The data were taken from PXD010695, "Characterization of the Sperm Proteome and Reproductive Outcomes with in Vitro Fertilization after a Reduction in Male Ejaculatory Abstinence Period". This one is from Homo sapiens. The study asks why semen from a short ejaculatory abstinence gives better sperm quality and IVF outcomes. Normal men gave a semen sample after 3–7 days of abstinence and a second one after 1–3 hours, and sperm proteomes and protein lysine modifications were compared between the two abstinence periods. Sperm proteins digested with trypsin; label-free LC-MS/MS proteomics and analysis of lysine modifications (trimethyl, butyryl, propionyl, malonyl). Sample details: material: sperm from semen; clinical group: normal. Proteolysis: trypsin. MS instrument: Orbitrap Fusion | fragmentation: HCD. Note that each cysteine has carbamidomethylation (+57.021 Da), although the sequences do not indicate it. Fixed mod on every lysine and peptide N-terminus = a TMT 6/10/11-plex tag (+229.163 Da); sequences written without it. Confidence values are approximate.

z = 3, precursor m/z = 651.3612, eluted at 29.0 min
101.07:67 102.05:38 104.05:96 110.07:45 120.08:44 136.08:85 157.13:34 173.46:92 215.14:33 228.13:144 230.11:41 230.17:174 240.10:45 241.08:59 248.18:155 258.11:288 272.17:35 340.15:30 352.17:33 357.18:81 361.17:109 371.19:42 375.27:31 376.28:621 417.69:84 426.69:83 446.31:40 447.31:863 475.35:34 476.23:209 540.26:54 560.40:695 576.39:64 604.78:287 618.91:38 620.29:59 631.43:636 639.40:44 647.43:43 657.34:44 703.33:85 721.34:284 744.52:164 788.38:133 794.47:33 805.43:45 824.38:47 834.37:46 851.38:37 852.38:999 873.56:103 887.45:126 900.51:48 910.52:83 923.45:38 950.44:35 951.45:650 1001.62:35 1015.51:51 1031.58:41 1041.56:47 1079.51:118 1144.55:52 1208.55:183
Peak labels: y1 +K at 376.28, y2 +A at 447.31, y3 +L at 560.40, y4 +A at 631.43, y5 +L at 744.52, y6 +E at 873.56, y7 +Q at 1001.62, b3 +M[Oxidation]QD at 620.29, b4 +T at 721.34, b5 +M at 852.38, b6 +V at 951.45, b7 +Q at 1079.51, b8 +E at 1208.55, b4-64 at 657.34, b4-18 at 703.33, b5-64 at 788.38, b5-18 at 834.37, b6-64 at 887.45, b7-64 at 1015.51, b8-64 at 1144.55, a5 at 824.38, a6 at 923.45, internal VQ at 228.13, internal QE-28 at 230.11, internal QE-18 at 240.10, internal QE at 258.11, internal VQE at 357.18, internal QEL at 371.19, Imm-Q at 101.07, Imm-E at 102.05, Imm-M at 104.05, cleaved tag at 230.17
Candidate: M[Oxidation]QDTMVQELALAK, firm
Elemental formula: C78[13C]8H148N18[15N]2O26S2; Precursor error: +4.8 ppm; Cleavages seen: 10 of 12; Taxon: Homo sapiens; Neutral mass: 1951.062 Da